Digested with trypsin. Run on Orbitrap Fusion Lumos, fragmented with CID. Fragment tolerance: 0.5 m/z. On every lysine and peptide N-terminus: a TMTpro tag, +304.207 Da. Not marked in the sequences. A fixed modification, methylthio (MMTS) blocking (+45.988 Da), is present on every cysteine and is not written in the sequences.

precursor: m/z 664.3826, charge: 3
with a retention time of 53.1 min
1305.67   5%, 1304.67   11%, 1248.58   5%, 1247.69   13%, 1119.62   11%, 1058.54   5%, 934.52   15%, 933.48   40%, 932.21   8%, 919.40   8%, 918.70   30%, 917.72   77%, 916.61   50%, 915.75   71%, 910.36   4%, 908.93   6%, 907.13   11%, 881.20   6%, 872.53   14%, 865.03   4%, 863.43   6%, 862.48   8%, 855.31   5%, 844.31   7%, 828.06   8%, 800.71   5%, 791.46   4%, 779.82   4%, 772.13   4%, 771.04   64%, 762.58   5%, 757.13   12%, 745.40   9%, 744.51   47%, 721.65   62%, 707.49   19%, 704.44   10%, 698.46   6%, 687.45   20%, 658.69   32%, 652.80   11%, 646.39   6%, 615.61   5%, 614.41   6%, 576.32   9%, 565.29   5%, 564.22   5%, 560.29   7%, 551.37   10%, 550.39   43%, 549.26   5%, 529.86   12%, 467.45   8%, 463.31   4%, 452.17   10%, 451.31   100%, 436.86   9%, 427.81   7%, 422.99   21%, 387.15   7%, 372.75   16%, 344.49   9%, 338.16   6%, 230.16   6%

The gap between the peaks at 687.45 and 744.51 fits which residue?
Observed difference: 57.06. Matching residue: glycine (G). Residue mass: 57.02.

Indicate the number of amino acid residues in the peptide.
13 residues in total.

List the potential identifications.
#1 SALQSAAWQGHVK, 99%

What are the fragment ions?
344.49: y3(2+) | 372.75: y4(2+) | 422.99: b6-H2O(2+) | 436.86: y5(2+) | 451.31: y1 | 452.17: y1 iso1 | 463.31: b2 | 467.45: b7(2+) | 529.86: y6(2+) | 550.39: y2 | 551.37: y2 iso1 | 560.29: b8(2+) | 576.32: b3 | 652.80: b10(2+) | 658.69: precursor-H2O(3+) | 687.45: y3 | 704.44: b4 | 721.65: b11(2+) | 744.51: y4 | 745.40: y4 iso1 | 771.04: b12(2+) | 791.46: b5 | 800.71: y12(2+) | 862.48: b6 | 863.43: b6 iso1 | 872.53: y5 | 933.48: b7 | 934.52: b7 iso1 | 1058.54: y6 | 1119.62: b8 | 1247.69: b9 | 1248.58: b9 iso1 | 1304.67: b10 | 1305.67: b10 iso1

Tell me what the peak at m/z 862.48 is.
What appears at m/z 862.48 is b6, namely the first 6 residues (SALQSA), charge 1+.

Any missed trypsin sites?
None present.